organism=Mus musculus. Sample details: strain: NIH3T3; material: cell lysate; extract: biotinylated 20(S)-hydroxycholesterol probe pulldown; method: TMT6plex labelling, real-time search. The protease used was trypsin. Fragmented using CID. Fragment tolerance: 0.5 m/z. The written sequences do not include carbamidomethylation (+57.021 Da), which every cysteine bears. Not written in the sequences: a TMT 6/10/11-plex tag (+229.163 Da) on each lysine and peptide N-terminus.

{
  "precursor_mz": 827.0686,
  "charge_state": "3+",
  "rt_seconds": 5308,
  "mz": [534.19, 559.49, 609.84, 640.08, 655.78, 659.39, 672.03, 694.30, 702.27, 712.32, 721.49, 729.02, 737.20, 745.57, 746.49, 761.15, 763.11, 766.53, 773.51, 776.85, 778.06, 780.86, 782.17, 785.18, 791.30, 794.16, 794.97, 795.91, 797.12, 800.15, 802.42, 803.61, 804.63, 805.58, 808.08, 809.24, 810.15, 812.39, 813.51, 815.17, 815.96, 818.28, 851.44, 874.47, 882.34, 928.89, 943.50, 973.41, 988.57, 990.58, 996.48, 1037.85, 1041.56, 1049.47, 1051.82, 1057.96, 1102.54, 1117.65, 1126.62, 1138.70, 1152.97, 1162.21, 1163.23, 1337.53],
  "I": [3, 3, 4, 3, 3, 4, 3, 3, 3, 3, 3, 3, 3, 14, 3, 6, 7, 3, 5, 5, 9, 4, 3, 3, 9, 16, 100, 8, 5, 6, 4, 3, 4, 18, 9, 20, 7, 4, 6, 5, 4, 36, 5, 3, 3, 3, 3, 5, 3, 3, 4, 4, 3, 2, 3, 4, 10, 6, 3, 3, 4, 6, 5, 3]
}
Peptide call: EEAKPEAEFPDEDEETR (almost certain)
Chemical formula: C100[13C]8H165N23[15N]2O41; Calculated monoisotopic mass: 2478.1804 Da; Matched intensity: 12%; Bond coverage: 6 of 16; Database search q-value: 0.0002; Protein: RNA-binding protein 33 (Rbm33, Q9CXK9); Position in protein: 823-839; Taxon: Mus musculus; Neutral mass: 2478.184 Da
Identified fragments:
m/z 534.19: y4
m/z 745.57: b9 2+
m/z 778.06: y6
m/z 794.16: b10 2+
m/z 1102.54: b15 2+
m/z 1337.53: y11